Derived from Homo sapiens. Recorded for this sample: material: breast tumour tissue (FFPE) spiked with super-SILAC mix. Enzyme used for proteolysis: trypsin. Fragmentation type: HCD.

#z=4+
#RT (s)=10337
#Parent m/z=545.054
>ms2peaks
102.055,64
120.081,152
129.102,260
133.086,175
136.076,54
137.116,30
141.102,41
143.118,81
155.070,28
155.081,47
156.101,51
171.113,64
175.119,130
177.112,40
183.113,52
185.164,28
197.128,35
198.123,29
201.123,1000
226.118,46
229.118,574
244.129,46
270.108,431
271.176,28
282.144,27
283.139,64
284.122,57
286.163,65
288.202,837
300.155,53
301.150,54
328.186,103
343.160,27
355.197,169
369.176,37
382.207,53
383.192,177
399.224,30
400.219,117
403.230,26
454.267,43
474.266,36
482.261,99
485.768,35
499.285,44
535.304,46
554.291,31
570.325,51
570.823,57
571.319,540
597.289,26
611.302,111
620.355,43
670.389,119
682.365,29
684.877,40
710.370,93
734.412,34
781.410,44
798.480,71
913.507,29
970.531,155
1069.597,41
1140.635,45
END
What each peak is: 175.119 -> y1 +R, 288.202 -> y2 +L, 403.230 -> y3 +D, 474.266 -> y4 +A, 571.319 -> y5 +P, 286.163 -> y5^2+, 670.389 -> y6 +V, 798.480 -> y7 +K, 913.507 -> y8 +D, 970.531 -> y9 +G, 485.768 -> y9^2+, 1069.597 -> y10 +V, 535.304 -> y10^2+, 1140.635 -> y11 +A, 570.823 -> y11^2+, 620.355 -> y12^2+ +V, 684.877 -> y13^2+ +E, 734.412 -> y14^2+ +V, 229.118 -> b2 +DI, 328.186 -> b3 +V, 482.261 -> b5 +PG, 597.289 -> b6 +D, 710.370 -> b7 +I, 271.176 -> y2-17, 554.291 -> y5-17, 201.123 -> a2, 454.267 -> a5, 143.118 -> VA-28 internal, 155.081 -> PG internal, 171.113 -> VA internal, 197.128 -> VP internal, 244.129 -> DK internal, 270.108 -> PGD internal, 282.144 -> EVA-18 internal, 284.122 -> PAD internal, 300.155 -> EVA internal, 301.150 -> GDK internal, 343.160 -> AVGD internal, 369.176 -> VPGD internal, 383.192 -> PGDI internal, 399.224 -> VEVA internal, 400.219 -> VGDK internal, 611.302 -> PGDIVE internal, 102.055 -> E immonium
ID: DIVPGDIVEVAVGDKVPADLR (confidence 50%); else DIVPGDIVEVAVGDKVPADIR (confidence 50%)
These differ only by I and L, which have the same mass.